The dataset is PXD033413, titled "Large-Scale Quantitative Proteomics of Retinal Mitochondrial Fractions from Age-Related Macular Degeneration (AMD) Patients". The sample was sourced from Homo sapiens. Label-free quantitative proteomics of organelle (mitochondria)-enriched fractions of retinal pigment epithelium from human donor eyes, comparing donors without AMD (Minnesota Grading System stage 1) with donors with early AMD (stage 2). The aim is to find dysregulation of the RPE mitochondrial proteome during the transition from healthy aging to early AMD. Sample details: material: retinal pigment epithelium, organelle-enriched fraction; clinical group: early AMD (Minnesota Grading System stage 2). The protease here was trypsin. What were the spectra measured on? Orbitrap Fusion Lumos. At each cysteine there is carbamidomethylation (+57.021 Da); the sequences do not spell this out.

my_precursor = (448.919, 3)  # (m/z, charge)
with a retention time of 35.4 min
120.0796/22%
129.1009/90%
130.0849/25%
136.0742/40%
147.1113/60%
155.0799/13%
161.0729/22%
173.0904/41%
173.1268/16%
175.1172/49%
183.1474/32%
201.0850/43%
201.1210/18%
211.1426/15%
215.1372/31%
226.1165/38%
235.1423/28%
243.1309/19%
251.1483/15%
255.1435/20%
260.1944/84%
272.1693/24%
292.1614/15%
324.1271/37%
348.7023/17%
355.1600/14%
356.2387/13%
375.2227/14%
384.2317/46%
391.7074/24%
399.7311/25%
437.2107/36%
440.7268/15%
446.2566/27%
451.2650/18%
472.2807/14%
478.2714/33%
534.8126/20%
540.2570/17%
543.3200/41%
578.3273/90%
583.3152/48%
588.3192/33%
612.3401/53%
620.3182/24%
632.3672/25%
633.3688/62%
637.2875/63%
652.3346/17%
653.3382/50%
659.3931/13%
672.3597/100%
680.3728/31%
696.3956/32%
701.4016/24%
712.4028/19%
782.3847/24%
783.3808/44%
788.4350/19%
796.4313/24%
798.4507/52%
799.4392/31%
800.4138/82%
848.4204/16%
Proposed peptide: RNLLDLSKEEK (0.90)
Modifications: none; Elemental formula: C57H101N17O20; Monoisotopic mass: 1343.7409 Da; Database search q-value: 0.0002; Residues whose order the peaks leave open: R1-L3, S7-E10
Fragment ions:
120.0796/22% "none"
129.1009/90% "y1-H2O+"
130.0849/25% "y1-NH3+"
136.0742/40% "none"
147.1113/60% "y1+"
155.0799/13% "none"
161.0729/22% "none"
173.0904/41% "none"
173.1268/16% "none"
175.1172/49% "none"
183.1474/32% "none"
201.0850/43% "none"
201.1210/18% "none"
211.1426/15% "none"
215.1372/31% "none"
226.1165/38% "none"
235.1423/28% "none"
243.1309/19% "none"
251.1483/15% "none"
255.1435/20% "none"
260.1944/84% "none"
272.1693/24% "none"
292.1614/15% "none"
324.1271/37% "none"
348.7023/17% "none"
355.1600/14% "none"
356.2387/13% "a3+"
375.2227/14% "none"
384.2317/46% "b3+"
391.7074/24% "none"
399.7311/25% "none"
437.2107/36% "none"
440.7268/15% "none"
446.2566/27% "none"
451.2650/18% "none"
472.2807/14% "none"
478.2714/33% "none"
534.8126/20% "none"
540.2570/17% "none"
543.3200/41% "none"
578.3273/90% "none"
583.3152/48% "none"
588.3192/33% "none"
612.3401/53% "b5+"
620.3182/24% "y5+"
632.3672/25% "none"
633.3688/62% "none"
637.2875/63% "none"
652.3346/17% "none"
653.3382/50% "none"
659.3931/13% "none"
672.3597/100% "none"
680.3728/31% "none"
696.3956/32% "none"
701.4016/24% "none"
712.4028/19% "none"
782.3847/24% "none"
783.3808/44% "none"
788.4350/19% "none"
796.4313/24% "none"
798.4507/52% "none"
799.4392/31% "none"
800.4138/82% "none"
848.4204/16% "y7+"